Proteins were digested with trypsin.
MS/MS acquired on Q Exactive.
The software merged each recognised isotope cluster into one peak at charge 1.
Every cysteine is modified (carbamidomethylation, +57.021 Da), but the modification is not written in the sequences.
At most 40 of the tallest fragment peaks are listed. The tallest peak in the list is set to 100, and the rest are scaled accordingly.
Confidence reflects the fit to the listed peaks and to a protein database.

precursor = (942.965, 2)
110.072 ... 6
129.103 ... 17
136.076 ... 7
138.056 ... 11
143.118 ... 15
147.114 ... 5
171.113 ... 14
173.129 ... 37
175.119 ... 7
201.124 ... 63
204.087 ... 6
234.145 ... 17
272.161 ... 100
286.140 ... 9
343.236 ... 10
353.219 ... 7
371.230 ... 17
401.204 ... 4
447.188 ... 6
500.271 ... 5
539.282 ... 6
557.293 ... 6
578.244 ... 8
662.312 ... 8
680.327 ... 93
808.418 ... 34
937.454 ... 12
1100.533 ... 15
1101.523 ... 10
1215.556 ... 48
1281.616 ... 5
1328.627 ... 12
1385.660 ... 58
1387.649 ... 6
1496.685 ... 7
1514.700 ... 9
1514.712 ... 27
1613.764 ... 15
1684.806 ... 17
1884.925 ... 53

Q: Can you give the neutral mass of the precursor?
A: M = (m/z − 1.00728) × 2 = 1883.915 Da.

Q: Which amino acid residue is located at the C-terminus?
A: Lysine, K.

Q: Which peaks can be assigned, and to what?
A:
b3: 272.161
y6: 680.327
b2: 201.124
y12: 1385.660
parent: 1884.925
y10: 1215.556
a2: 173.129
y7: 808.418
b4: 371.230
y1-H2O: 129.103
y2: 234.145
y15: 1684.806
int(AV-CO): 143.118
y9: 1100.533
y14: 1613.764
int(AV): 171.113
y8: 937.454
y11: 1328.627
a4: 343.236
y13: 1514.700
int(VEG): 286.140
y6-H2O: 662.312
b4-H2O: 353.219
imm(Y): 136.076
y13-H2O: 1496.685
b6-H2O: 539.282
int(PGYE): 447.188
b6: 557.293
b5: 500.271
y1: 147.114

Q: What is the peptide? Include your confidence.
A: SLAVEGIDYEKPGYESK
Certainty: 0.99

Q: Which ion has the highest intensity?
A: You are looking at b3 at m/z 272.161, which corresponds to the first 3 residues (SLA), charge 1+.

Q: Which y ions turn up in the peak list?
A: y1, y2, y6, y7, y8, y9, y10, y11, y12, y13, y14 and y15.

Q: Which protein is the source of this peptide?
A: peptidylprolyl isomerase (Tb10.61.0180, Q387Q5), residues 157 to 173.

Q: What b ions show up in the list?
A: b2, b3, b4, b5 and b6.